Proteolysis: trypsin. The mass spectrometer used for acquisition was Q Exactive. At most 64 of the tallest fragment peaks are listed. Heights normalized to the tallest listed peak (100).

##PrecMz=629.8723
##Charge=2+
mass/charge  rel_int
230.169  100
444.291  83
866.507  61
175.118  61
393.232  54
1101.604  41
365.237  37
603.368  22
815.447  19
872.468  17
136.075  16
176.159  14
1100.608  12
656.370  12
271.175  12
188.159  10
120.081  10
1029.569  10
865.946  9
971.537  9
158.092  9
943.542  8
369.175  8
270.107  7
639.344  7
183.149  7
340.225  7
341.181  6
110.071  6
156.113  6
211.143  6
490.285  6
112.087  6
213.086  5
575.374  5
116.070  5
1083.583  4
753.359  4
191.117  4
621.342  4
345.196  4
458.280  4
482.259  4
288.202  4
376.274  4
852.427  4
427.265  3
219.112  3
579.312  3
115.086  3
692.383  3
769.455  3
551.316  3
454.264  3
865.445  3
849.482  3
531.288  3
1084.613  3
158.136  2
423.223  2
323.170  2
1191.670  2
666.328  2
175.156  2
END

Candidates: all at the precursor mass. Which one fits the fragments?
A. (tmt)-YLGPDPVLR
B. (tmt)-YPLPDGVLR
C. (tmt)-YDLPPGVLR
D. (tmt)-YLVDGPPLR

Result: B, (tmt)-YPLPDGVLR.

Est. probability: 0.90
Alternatives: (tmt)-YPIPDGVLR 0.05
Fragment matches for the leading candidate:
- 112.09: imm. R-NH3
- 136.08: imm. Y
- 158.09: y(1)-NH3
- 175.12: y(1)
- 183.15: internal PL-CO
- 211.14: internal PL
- 213.09: internal PD
- 230.17: intact tag
- 270.11: internal PDG
- 271.18: y(2)-NH3
- 288.20: y(2)
- 365.24: a(1)
- 369.18: internal PDGV
- 393.23: b(1)
- 423.22: internal PLPD
- 427.27: y(4)-NH3
- 444.29: y(4)
- 482.26: internal PDGVL
- 490.29: b(2)
- 575.37: a(3)
- 579.31: internal PLPDGV
- 603.37: b(3)
- 639.34: y(6)-NH3
- 656.37: y(6)
- 769.46: y(7)
- 815.45: b(5)
- 849.48: y(8)-NH3
- 866.51: y(8)
- 872.47: b(6)
- 943.54: a(7)
- 971.54: b(7)
- 1084.61: b(8)